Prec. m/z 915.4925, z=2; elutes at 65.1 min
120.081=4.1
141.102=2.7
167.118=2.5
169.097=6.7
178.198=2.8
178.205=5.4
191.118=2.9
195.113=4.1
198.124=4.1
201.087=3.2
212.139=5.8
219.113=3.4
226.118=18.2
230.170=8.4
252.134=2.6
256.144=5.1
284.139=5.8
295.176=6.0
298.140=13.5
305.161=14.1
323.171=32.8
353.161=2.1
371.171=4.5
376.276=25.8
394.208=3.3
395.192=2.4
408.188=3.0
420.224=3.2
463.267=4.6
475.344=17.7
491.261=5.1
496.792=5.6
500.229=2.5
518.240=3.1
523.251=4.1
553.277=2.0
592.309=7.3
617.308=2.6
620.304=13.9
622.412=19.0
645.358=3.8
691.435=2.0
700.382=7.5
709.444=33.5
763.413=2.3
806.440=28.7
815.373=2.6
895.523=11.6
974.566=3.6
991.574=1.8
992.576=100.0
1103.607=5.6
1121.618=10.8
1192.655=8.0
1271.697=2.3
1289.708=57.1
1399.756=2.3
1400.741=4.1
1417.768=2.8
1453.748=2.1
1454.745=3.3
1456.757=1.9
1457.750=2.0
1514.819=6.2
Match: FAPPQPAEPWSFVK[TMT6plex]
Chance of being right: 99%
Elemental formula: C87[13C]4H129N18[15N]O21
Calculated monoisotopic mass: 1828.9715 Da
Share of listed intensity explained: 87%
Bonds covered: 12 of 13
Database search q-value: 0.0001
Order not shown by the fragments: F1-A2
Assigned peaks:
  992.58 y6+
  1289.71 y9+
  709.44 y4+
  323.17 int(PPQ)
  806.44 y12++
  376.28 y1+
  622.41 y3+
  226.12 int(PQ)
  475.34 y2+
  620.30 int(PPQPAE)
  298.14 int(PAE)
  895.52 y5+
  1121.62 y7+
  230.17 intact tag
  1192.66 y8+
  700.38 y10-H2O++
  169.10 int(AP)
  1514.82 y11+
  284.14 int(PW)
  1103.61 y7-H2O+
  491.26 int(PPQPA)
  256.14 int(PW-CO)
  371.17 int(PWS)
  195.11 int(PP)
  1400.74 y10-NH3+
  120.08 F immonium
  523.25 int(PQPAE)
  198.12 int(PQ-CO)
  645.36 y9++
  974.57 y6-H2O+
  219.11 b2+
  394.21 int(APPQ)
  420.22 int(PPQP)
  201.09 int(AE)
  518.24 int(PWSF)
  191.12 a2+
  1417.77 y10+
  141.10 int(AP-CO)
  617.31 int(PWSFV)
  167.12 int(PP-CO)
  395.19 int(PAEP)
  1271.70 y9-H2O+
  1399.76 y10-H2O+
  353.16 int(PWS-H2O)
  691.44 y4-H2O+

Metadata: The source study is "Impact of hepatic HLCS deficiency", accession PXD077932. Sample organism: Mus musculus. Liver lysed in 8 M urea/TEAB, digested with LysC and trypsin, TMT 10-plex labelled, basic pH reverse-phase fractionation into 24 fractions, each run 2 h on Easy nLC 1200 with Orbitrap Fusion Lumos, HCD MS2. The digest was prepared with trypsin. Setup: Orbitrap Fusion Lumos, HCD.